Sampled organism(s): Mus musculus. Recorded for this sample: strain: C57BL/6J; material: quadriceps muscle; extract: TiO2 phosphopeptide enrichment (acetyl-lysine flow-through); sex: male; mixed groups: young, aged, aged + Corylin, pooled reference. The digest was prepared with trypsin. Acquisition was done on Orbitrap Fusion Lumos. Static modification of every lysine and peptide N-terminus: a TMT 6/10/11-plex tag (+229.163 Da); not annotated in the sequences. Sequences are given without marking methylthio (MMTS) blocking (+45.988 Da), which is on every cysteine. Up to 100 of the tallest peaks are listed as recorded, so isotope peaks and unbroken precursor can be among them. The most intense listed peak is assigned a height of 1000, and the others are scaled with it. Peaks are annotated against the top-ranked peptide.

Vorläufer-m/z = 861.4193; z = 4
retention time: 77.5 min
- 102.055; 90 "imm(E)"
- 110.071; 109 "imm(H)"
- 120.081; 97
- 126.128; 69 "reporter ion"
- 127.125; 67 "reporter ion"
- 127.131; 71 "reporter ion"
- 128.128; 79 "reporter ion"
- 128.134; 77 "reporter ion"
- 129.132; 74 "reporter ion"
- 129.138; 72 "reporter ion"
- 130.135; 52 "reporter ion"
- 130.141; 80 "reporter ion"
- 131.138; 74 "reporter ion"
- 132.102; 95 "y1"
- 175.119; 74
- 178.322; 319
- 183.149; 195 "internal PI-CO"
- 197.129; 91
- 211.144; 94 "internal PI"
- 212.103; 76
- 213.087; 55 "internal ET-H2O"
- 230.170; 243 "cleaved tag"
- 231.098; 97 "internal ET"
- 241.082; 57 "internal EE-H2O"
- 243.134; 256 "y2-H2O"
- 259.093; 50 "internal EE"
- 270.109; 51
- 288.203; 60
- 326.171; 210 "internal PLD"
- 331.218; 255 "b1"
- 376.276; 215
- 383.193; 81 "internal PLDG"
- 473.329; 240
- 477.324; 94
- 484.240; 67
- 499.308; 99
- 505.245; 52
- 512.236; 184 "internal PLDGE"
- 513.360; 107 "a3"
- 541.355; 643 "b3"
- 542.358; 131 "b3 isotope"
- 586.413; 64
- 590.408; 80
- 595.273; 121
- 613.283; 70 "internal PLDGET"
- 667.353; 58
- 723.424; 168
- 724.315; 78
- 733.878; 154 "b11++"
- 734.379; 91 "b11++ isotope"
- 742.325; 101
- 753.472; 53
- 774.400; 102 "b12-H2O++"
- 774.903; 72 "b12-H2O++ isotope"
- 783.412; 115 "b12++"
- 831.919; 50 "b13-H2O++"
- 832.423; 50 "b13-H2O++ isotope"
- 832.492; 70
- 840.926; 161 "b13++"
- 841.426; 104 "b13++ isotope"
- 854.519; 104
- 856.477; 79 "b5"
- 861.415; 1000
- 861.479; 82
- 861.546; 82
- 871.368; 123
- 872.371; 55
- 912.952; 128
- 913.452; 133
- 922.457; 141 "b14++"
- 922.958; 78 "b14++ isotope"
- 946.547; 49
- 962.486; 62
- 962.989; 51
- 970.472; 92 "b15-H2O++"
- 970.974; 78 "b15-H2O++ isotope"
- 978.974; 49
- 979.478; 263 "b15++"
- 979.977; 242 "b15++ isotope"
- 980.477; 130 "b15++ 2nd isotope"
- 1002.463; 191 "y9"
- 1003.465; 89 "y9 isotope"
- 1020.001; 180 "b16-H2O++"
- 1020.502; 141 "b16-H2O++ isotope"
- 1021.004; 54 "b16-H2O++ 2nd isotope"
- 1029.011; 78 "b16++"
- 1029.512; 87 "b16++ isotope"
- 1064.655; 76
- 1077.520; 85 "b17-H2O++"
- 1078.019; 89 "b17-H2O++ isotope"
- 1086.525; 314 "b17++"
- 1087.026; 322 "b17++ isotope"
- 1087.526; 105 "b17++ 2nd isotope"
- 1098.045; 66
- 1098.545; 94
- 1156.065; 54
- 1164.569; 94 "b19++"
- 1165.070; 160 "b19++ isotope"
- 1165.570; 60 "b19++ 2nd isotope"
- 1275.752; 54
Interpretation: TPIPW[Dioxidation]LSSGEHVDYNVDVGIPLDGETEEL
Estimated confidence: fairly high
Modified residues: dioxidation on W5
Elemental formula: C150[13C]4H233N34[15N]O54
Backbone bonds with an ion: 13 of 28
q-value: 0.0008
From protein: Myozenin-1 (Myoz1, Q9JK37)
Residues: 268-296
Stretches of unproven order: P2-I3, P4-W5, L6-H11, V18-G19, P21-E28